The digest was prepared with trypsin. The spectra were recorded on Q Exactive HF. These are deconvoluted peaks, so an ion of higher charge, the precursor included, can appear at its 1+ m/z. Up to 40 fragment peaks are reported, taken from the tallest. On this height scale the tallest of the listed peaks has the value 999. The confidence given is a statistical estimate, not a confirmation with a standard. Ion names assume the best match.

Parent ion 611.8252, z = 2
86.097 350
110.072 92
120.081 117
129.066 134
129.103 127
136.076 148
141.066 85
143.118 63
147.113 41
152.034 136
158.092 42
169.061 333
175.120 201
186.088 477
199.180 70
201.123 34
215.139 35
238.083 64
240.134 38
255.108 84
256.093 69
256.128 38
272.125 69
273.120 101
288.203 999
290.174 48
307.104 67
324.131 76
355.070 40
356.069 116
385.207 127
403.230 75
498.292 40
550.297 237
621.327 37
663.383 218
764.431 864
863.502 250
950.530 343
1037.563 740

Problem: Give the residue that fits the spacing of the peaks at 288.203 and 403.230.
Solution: The gap comes to 115.027. The residue that fits is aspartate (D), residue mass 115.027.

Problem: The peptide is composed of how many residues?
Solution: It has 11 residues.

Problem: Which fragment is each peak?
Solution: y2 (288.20) | y6 (764.43) | y9 (1037.56) | b2 (186.09) | imm L/I (86.10) | y8 (950.53) | b2-NH3 (169.06) | y7 (863.50) | y4 (550.30) | y5 (663.38) | y1 (175.12) | imm F (120.08) | b3 (273.12) | b3-H2O (255.11) | y3 (403.23) | b3-NH3 (256.09) | a2 (158.09) | int(TI) (215.14) | int(VT) (201.12)

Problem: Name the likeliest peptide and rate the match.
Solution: GQSSVTIFDLR
Est. probability: 99%

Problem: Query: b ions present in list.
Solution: b2 and b3.